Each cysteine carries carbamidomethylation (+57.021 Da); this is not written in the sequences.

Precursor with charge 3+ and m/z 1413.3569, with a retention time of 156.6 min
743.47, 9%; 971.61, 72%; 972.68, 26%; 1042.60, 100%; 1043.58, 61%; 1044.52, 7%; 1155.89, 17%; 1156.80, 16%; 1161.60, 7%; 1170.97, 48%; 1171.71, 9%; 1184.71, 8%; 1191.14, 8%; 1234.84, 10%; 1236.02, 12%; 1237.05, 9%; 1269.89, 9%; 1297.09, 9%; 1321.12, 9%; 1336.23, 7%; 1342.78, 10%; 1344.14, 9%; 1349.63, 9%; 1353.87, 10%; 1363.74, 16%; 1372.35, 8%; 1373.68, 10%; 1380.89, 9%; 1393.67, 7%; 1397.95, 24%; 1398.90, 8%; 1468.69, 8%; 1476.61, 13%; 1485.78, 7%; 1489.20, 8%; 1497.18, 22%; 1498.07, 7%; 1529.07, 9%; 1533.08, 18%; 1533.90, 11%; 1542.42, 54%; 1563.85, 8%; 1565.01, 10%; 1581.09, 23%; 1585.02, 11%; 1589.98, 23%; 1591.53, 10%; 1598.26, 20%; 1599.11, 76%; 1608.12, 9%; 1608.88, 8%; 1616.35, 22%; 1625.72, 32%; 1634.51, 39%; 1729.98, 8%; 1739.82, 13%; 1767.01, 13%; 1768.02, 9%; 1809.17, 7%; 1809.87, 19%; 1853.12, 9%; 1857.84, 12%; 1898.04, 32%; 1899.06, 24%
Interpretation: TTDVTGVVHLPEGTEMVMPGDN(deam)VEMTVELIAPIAIEDGTR
Confidence in the match: likely
Matched peaks:
971.61  y9
1042.60  y10
1155.89  y11
1397.95  y13
1497.18  y14
1170.97  y22^2
1767.01  b17
1898.04  b18
1191.14  b23^2
1321.12  b25^2
1485.78  b28^2
1542.42  b29^2
1599.11  b30^2
1634.51  b31^2
1739.82  b33^2
743.47  y7-18
1380.89  y13-17
1581.09  y15-17
1589.98  b30-18^2
1625.72  b31-18^2
972.68  y9 isotope
1043.58  y10 isotope
1398.90  y13 isotope
1498.07  y14 isotope
1768.02  b17 isotope
1899.06  b18 isotope

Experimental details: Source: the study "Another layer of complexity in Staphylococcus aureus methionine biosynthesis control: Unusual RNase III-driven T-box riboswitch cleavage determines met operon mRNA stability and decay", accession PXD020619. The sample analysed here came from Staphylococcus aureus subsp. aureus str. Newman. Recorded for this sample: strain: Newman; material: cells; medium: chemically defined medium without methionine; treatment: methionine addition after methionine deprivation; dose: 10 mM methionine; time: 240 min after methionine addition; method: Orbitrap Elite, label-free. The protein sample was treated with trypsin for digestion. Fragmentation used: CID. MS2 resolution: low (0.5 m/z tolerance).